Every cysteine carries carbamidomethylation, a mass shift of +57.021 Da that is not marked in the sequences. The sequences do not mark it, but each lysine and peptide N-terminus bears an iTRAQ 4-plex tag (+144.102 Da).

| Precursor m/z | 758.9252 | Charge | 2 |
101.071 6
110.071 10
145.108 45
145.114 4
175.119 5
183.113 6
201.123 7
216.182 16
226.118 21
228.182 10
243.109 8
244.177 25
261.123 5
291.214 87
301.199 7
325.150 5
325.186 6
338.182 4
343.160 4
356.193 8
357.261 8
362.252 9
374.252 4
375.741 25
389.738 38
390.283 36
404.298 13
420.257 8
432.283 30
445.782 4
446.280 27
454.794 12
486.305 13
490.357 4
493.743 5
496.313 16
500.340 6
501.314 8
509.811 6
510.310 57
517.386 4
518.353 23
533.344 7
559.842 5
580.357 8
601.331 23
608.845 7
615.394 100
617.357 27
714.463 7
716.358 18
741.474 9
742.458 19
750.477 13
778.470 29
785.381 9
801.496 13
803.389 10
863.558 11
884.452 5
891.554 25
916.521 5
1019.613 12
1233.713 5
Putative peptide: VLEDN[+0.9840]SVPQVK
Confidence: firm
Modifications: deamidation on N5 | Formula: C61[13C]6H113N15[15N]2O22 | Monoisotopic mass: 1515.8388 Da | Precursor mass error: -2.0 ppm | Explained intensity: 44% | Backbone bonds with an ion: 9 of 10 | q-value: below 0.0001 | Protein's organism: Mus musculus | Neutral mass: 1515.836 Da | Order not shown by the fragments: P8-Q9
Ion assignments: 101.071 imm Q, 145.108 tag ion, 216.182 a1, 244.177 b1, 291.214 y1, 325.186 int. VPQ, 357.261 b2, 390.283 y2, 486.305 b3, 501.314 y3-17, 601.331 b4, 615.394 y4, 714.463 y5, 716.358 b5, 785.381 b6-18, 801.496 y6, 803.389 b6, 884.452 b7-18, 916.521 y7

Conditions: The sample material stems from Mus musculus. Sample conditions: material: sperm; itraq mix: Cmtm4 knockout and wild type. The proteins were cleaved with trypsin. The measurements were made on Q Exactive.